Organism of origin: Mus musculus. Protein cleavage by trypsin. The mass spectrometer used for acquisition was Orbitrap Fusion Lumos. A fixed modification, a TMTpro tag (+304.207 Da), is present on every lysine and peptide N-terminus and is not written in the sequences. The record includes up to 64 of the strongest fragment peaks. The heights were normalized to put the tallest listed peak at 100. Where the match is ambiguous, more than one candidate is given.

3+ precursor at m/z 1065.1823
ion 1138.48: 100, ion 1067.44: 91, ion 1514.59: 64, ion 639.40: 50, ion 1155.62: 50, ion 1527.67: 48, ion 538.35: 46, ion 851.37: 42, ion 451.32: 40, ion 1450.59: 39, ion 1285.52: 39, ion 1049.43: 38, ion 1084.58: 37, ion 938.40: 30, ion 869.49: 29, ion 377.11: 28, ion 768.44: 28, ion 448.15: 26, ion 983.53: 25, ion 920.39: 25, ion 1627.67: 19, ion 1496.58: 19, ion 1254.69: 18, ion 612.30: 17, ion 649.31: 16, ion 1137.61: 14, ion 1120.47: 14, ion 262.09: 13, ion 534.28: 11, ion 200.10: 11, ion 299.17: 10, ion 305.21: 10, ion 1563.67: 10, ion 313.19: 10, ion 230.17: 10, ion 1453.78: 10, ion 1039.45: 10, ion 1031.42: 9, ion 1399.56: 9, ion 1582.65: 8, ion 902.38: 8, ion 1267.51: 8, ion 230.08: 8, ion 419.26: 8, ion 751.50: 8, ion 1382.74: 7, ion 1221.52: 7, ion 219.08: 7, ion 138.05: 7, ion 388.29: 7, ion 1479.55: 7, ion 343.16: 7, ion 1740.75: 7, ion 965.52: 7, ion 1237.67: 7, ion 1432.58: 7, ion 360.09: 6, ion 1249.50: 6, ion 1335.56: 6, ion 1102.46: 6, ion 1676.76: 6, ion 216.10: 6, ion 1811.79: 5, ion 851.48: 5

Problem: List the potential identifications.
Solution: NDDDSSEAM(+15.99)NDILAQVATNTETSK
Estimated confidence: very strong, 99%

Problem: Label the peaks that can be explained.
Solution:
- int AQ, 200.10
- int TN, 216.10
- int AM(+15.99), 219.08
- int ND, 230.08
- int M(+15.99)N, 262.09
- int AQV, 299.17
- whole tag, 305.21
- int LAQ, 313.19
- int NDI, 343.16
- int M(+15.99)ND, 377.11
- b_1, 419.26
- int AM(+15.99)ND, 448.15
- y_1, 451.32
- b_2, 534.28
- y_2, 538.35
- y_3, 639.40
- b_3, 649.31
- y_4, 768.44
- b_5, 851.37
- y_5-H2O, 851.48
- y_5, 869.49
- b_6-H2O, 920.39
- b_6, 938.40
- y_6-H2O, 965.52
- y_6, 983.53
- a_7, 1039.45
- b_7-H2O, 1049.43
- b_7, 1067.44
- y_7, 1084.58
- b_8-H2O, 1120.47
- y_8-H2O, 1137.61
- b_8, 1138.48
- y_8, 1155.62
- b_9-CH4SO, 1221.52
- y_9-NH3, 1237.67
- y_9, 1254.69
- b_9-H2O, 1267.51
- b_9, 1285.52
- b_10-CH4SO, 1335.56
- y_10, 1382.74
- b_10, 1399.56
- b_11-CH4SO, 1450.59
- y_11, 1453.78
- b_11-H2O, 1496.58
- b_11, 1514.59
- b_12-CH4SO, 1563.67
- b_12, 1627.67
- b_13-CH4SO, 1676.76
- b_13, 1740.75
- b_14, 1811.79

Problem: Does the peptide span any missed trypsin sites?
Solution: None present.

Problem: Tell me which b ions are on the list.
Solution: b1, b2, b3, b5, b6, b7, b8, b9, b10, b11, b12, b13 and b14.